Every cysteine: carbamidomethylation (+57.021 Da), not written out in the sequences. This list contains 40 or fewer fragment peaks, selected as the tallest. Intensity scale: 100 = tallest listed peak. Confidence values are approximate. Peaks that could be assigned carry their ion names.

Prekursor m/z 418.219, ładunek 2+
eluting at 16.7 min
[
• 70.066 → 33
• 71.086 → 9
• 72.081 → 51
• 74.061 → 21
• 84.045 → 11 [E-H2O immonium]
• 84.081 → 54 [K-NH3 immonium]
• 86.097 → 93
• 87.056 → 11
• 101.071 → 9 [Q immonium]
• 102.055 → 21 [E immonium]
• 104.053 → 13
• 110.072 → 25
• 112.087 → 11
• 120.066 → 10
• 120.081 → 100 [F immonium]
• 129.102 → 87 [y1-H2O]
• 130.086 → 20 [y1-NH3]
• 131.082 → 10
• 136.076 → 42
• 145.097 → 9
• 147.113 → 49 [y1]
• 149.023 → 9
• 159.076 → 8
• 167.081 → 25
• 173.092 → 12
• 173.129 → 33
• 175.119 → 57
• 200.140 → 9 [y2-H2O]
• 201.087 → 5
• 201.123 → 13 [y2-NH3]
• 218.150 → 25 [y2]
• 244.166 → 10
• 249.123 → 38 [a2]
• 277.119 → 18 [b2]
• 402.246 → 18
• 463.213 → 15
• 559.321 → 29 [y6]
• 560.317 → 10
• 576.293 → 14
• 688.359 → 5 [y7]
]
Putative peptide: FEAQAAAK - 0.98
PTMs: none
Chemical formula: C37H58N10O12
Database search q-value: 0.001
Observed mass: 834.423 Da
Residues whose order the peaks leave open: A3-A6

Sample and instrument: Peptides were generated by digestion with trypsin.